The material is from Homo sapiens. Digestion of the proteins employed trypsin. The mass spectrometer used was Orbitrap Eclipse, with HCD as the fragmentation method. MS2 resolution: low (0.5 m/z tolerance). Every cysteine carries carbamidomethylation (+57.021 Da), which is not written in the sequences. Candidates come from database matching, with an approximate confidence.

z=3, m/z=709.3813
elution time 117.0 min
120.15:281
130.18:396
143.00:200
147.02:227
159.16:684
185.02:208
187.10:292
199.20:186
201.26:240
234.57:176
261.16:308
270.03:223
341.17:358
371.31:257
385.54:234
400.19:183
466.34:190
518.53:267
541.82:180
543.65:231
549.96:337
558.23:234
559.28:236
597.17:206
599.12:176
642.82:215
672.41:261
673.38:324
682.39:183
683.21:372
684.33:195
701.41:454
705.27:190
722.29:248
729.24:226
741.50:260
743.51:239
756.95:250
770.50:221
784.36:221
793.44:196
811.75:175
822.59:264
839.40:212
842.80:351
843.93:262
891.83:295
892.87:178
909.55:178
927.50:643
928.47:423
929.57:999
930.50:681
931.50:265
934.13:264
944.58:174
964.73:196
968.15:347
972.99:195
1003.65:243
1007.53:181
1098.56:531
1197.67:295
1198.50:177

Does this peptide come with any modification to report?
No, there is none to report.

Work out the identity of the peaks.
y7 = 929.57, W immonium = 159.16, y7 M+1 = 930.50, b9 = 927.50, b11 = 1098.56, b7 = 701.41, b9 M+1 = 928.47, y1-NH3 = 130.18, b11^2 = 549.96, a7 = 673.38, b12 = 1197.67, b17^2 = 934.13, y5 = 672.41, y13^2 = 756.95, y6 = 743.51, y4 = 559.28, y9^2 = 543.65, y1 = 147.02, b15^2 = 784.36, a8 = 770.50, b12 M+1 = 1198.50

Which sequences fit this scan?
KGETTPSPENGVWALWLLK
Est. probability: 99%